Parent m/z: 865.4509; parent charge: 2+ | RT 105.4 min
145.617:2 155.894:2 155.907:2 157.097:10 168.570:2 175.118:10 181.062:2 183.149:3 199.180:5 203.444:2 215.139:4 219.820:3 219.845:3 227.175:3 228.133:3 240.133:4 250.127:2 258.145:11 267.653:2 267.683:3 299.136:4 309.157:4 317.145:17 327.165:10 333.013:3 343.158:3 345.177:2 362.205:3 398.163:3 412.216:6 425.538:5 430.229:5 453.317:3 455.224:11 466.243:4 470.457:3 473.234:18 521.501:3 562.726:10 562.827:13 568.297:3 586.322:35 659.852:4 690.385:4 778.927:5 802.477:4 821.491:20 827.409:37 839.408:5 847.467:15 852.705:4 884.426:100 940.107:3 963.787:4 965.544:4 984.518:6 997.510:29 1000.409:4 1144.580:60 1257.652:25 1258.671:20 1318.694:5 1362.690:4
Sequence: (carb)-ITSQIFIGPTYYQR [0.99]
Formula: C80H120N20O23; Share of listed intensity explained: 65%; Bonds covered: 10 of 13; From protein: DNA-directed RNA polymerase II subunit RPB2 (POLR2B, P30876); Protein's organism: Homo sapiens
Labelled peaks:
157.097 → b1
175.118 → y1
240.133 → b2-H2O
258.145 → b2
299.136 → internal TSQ-H2O
317.145 → internal TSQ
327.165 → b3-H2O
345.177 → b3
430.229 → internal TSQI
455.224 → b4-H2O
466.243 → y3
473.234 → b4
586.322 → b5
827.409 → y6
884.426 → y7
997.510 → y8
1144.580 → y9
1257.652 → y10

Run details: This one is from Homo sapiens. The sample: strain: NB4; material: cells; medium: RPMI-1640; method: label-free nanoLC-MS/MS, Q Exactive, Top10 HCD. Proteolytic enzyme: trypsin. Fragmentation = HCD.